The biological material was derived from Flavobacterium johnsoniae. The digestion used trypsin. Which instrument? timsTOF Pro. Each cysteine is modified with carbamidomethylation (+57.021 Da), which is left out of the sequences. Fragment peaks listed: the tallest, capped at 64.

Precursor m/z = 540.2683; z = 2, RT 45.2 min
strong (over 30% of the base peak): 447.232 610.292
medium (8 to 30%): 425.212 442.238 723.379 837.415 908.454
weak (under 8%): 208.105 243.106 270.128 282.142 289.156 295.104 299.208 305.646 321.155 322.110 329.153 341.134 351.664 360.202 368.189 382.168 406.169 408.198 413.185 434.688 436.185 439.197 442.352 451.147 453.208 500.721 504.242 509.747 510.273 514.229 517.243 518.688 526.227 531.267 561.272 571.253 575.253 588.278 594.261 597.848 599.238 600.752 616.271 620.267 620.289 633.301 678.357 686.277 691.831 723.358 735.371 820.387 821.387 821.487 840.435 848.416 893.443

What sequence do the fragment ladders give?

Taking the precursor at m/z 540.2683 with its charge of 2+, we get a neutral mass of 1078.522 Da.

Reading the y ions from the C-terminus, with water plus a proton (19.018) as the start:
y2 289.156: +270.138 = maybe N + R; order not shown
y3 360.202: +71.046 = A
y4 447.232: +87.030 = S
y5 610.292: +163.060 = Y
y6 723.379: +113.087 = L/I
y7 837.415: +114.036 = N
y8 908.454: +71.039 = A
Last y ion to MH+: 171.08 = maybe G + N; order not shown

b-ion ladder, read starting at the N-terminus, from a single proton (1.007):
b ion 243.106: +242.099 = maybe N + Q; order not shown
b ion 633.301: +390.195 = a gap, left open

The steps fix [gap 171.08]ANLYSA[gap 270.138], where a mass stands for residues that they leave open. I and L are not distinguished.

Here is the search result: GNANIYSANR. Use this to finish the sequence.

171.08 Da is GN, whose residues add up to 171.064.
270.138 Da is NR, whose residues add up to 270.144.
Whole peptide: calculated 1078.516 Da, measured 1078.522.

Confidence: firm, 99%
Annotation: {"y2": 289.156, "y3": 360.202, "y4": 447.232, "y5": 610.292, "y5^2": 305.646, "y6": 723.379, "y7": 837.415, "y8": 908.454, "b3": 243.106, "b6": 633.301, "y7-17": 820.387, "b5-17": 453.208, "b6-17": 616.271, "precursor-18^2": 531.267}